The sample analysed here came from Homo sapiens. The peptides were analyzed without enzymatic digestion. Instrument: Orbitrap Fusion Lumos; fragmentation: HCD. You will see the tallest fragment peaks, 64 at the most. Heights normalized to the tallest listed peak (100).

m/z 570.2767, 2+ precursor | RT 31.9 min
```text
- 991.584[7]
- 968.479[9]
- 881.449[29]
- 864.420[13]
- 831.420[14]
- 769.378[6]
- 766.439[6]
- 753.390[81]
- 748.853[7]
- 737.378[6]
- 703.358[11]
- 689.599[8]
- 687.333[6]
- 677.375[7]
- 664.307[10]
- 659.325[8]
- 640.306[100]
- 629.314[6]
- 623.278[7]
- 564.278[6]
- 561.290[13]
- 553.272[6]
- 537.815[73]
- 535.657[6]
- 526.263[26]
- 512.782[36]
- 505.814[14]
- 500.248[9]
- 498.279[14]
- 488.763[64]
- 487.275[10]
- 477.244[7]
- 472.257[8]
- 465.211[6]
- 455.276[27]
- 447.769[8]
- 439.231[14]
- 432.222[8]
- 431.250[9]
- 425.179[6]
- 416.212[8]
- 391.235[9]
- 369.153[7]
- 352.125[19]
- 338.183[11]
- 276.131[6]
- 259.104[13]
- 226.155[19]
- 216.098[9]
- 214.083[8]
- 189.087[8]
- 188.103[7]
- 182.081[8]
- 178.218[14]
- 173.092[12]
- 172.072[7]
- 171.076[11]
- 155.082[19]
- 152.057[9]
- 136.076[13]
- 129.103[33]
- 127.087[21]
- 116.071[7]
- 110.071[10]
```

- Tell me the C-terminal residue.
  Y, tyrosine.

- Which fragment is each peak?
  640.306 -> y5; 753.390 -> y6; 881.449 -> y7; 526.263 -> y4; 439.231 -> y3; 136.076 -> immonium Y; 259.104 -> b4; 864.420 -> y7-17; 338.183 -> y2; 968.479 -> y8; 500.248 -> b6; 182.081 -> y1; 432.222 -> y7-18^2; 416.212 -> int. INST; 623.278 -> y5-17; 369.153 -> b5-18; 172.072 -> b3

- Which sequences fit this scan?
  GGGSQINSTRY [99%]

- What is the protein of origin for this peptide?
  mRNA decay activator protein ZFP36L2 (ZFP36L2, P47974), residues 144 to 154.